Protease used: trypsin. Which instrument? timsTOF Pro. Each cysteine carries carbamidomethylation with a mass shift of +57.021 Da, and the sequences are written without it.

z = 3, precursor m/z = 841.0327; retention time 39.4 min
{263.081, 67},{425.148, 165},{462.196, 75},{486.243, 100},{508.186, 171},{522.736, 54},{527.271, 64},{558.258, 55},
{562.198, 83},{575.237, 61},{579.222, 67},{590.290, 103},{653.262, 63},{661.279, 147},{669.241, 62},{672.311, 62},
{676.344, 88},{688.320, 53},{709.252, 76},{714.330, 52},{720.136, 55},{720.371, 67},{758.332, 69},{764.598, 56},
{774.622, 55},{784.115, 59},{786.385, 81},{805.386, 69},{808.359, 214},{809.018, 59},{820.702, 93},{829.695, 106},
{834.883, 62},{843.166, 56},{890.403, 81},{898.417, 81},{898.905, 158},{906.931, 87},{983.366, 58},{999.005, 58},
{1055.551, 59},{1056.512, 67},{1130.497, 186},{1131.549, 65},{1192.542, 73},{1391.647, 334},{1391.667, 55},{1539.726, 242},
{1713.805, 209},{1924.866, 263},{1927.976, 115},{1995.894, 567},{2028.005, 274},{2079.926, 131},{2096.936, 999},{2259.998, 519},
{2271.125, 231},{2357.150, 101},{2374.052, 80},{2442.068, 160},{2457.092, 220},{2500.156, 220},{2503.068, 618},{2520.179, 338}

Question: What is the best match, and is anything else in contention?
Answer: M[+15.9949]NYTAEQEFPDLSQHNNHMAK
Est. probability: 0.99

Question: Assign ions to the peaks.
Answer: 425.148 b3, 462.196 b4-CH4SO, 486.243 y4, 508.186 b4-H2O, 579.222 b5-H2O, 590.290 y10^2, 709.252 b6-NH3, 714.330 y6, 898.417 y15^2, 983.366 b8, 1130.497 y19^2, 1391.647 y12, 1924.866 y16, 1995.894 y17, 2079.926 y18-NH3, 2096.936 y18, 2259.998 y19, 2374.052 y20

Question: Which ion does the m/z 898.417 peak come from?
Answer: What appears at m/z 898.417 is y15^2, namely the last 15 residues (QEFPDLSQHNNHMAK), charge 2+.